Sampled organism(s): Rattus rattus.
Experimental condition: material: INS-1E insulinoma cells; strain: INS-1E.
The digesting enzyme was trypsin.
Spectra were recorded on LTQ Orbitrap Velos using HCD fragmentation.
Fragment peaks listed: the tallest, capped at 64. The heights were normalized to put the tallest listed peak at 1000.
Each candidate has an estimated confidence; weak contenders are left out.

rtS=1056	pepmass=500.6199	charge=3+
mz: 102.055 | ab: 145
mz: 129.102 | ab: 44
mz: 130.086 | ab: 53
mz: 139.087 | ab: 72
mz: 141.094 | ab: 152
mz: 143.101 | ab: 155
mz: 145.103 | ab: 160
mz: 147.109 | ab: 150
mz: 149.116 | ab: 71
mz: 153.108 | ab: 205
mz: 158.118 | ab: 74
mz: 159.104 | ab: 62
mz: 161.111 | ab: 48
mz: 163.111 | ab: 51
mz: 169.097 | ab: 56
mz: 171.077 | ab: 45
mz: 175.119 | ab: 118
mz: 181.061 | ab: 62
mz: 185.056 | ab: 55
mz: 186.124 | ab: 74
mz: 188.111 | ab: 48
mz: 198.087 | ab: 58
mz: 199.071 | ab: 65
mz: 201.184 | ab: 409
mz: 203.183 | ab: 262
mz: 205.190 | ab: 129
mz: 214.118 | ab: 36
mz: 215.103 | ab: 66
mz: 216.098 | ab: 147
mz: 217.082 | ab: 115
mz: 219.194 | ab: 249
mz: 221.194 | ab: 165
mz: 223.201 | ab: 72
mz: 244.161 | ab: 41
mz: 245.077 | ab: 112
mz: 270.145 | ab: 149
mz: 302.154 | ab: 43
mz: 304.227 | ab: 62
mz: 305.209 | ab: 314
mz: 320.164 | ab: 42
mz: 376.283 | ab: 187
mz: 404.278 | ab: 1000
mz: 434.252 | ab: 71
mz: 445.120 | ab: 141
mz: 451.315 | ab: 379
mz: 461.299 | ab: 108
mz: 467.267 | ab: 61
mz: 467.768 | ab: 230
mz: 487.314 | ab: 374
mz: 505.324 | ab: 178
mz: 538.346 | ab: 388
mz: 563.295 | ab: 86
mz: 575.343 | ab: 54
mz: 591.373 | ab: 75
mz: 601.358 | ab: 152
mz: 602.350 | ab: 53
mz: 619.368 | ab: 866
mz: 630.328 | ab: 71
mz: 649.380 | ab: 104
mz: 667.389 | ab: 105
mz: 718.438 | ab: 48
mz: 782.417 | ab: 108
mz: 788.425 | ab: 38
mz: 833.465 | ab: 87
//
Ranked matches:
1) (itraq8)-VTNVDESK(itraq8) [99%]
Modifications: an iTRAQ 8-plex tag on the N-terminus and an iTRAQ 8-plex tag on K8; Elemental formula: C50[13C]14H110N16[15N]2O22; Calculated monoisotopic mass: 1498.8452 Da; Precursor mass error: -4.9 ppm; Explained intensity: 56%; Bond coverage: 7 of 7; Stretches of unproven order: none
Fragment ions: 102.055 is E immonium; 186.124 is internal NV-CO; 198.087 is internal TN-H2O; 199.071 is internal ES-H2O; 214.118 is internal NV; 215.103 is internal VD; 216.098 is internal TN; 217.082 is internal ES; 245.077 is internal DE; 305.209 is whole tag; 376.283 is a1; 404.278 is b1; 451.315 is y1; 487.314 is b2-H2O; 505.324 is b2; 538.346 is y2; 591.373 is a3; 601.358 is b3-H2O; 602.350 is b3-NH3; 619.368 is b3; 649.380 is y3-H2O; 667.389 is y3; 718.438 is b4; 782.417 is y4; 833.465 is b5